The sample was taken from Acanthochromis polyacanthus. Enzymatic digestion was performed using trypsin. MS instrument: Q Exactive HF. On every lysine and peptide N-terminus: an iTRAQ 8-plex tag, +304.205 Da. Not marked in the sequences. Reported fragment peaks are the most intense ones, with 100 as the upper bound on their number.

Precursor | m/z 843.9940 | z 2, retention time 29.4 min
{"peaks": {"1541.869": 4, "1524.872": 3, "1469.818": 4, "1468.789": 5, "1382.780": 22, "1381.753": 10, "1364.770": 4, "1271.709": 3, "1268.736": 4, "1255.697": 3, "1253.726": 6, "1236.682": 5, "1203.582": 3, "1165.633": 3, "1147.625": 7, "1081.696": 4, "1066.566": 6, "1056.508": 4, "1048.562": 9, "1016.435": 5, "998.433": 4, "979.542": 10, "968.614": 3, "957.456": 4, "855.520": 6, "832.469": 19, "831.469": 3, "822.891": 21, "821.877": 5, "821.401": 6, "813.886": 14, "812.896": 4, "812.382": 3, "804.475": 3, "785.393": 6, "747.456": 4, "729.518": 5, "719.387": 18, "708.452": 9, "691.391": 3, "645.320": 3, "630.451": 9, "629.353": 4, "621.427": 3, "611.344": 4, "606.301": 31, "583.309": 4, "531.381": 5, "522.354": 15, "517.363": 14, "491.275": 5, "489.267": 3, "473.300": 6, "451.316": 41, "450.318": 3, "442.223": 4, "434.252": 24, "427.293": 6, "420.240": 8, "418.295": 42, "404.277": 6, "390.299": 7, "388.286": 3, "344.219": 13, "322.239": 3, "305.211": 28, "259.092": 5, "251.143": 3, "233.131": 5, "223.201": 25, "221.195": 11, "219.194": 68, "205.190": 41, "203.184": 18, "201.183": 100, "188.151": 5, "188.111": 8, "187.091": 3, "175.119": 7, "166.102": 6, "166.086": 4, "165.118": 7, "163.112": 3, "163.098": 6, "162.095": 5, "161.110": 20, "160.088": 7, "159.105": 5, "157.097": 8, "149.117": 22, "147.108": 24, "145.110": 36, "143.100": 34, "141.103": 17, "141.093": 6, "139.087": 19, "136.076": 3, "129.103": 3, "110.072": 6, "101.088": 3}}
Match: EGDLLFSVAK (0.99)
Mods: only the fixed ones
Calculated monoisotopic mass: 1685.9813 Da
Share of listed intensity explained: 24%
Bond coverage: 9 of 9
Protein: Eukaryotic translation initiation factor 3 subunit I (EIF3I, A0A3Q1EEP2)
Position in protein: 21-30
Assigned peaks: y(1) = 451.316 | b(3) = 606.301 | cleaved tag = 305.211 | b(1) = 434.252 | b(5) = 832.469 | b(4) = 719.387 | y(2) = 522.354 | b(6) = 979.542 | b(7)-H2O = 1048.562 | y(4) = 708.452 | b(8)-H2O = 1147.625 | b(7) = 1066.566 | y(5) = 855.520 | y(9) = 1253.726 | b(9) = 1236.682 | b(2) = 491.275 | y(7) = 1081.696 | b(8) = 1165.633 | y(6) = 968.614 | a(4) = 691.391 | internal DLLF = 489.267 | y(3) = 621.427 | a(5) = 804.475